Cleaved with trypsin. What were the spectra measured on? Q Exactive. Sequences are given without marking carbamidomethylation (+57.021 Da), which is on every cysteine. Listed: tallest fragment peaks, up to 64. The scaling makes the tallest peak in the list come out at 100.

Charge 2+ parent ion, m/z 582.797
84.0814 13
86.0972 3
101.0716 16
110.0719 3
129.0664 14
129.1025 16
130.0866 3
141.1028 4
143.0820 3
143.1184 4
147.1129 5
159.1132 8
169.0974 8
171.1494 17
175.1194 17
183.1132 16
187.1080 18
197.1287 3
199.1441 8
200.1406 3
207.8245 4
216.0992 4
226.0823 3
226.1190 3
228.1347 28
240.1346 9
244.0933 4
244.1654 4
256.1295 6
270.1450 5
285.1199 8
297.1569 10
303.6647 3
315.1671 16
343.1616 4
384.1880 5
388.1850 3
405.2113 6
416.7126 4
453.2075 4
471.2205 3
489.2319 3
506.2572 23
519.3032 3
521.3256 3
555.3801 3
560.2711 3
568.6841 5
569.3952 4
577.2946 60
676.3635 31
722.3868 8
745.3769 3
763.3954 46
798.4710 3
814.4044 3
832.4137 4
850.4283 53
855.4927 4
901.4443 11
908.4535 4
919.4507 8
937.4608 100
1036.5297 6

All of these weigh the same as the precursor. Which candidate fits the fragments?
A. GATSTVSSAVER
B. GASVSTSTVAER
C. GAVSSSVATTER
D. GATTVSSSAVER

C - GAVSSSVATTER.

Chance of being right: 0.99
Ion assignments:
175.1194 y1
405.2113 y3
506.2572 y4
577.2946 y5
676.3635 y6
763.3954 y7
850.4283 y8
937.4608 y9
1036.5297 y10
129.0664 b2
228.1347 b3
315.1671 b4
489.2319 b6
388.1850 y3-NH3
560.2711 y5-NH3
832.4137 y8-H2O
416.7126 y8-H2O++
919.4507 y9-H2O
297.1569 b4-H2O
384.1880 b5-H2O
471.2205 b6-H2O
101.0716 a2
200.1406 a3
159.1132 int. VS-CO
169.0974 int. VS-H2O
187.1080 int. VS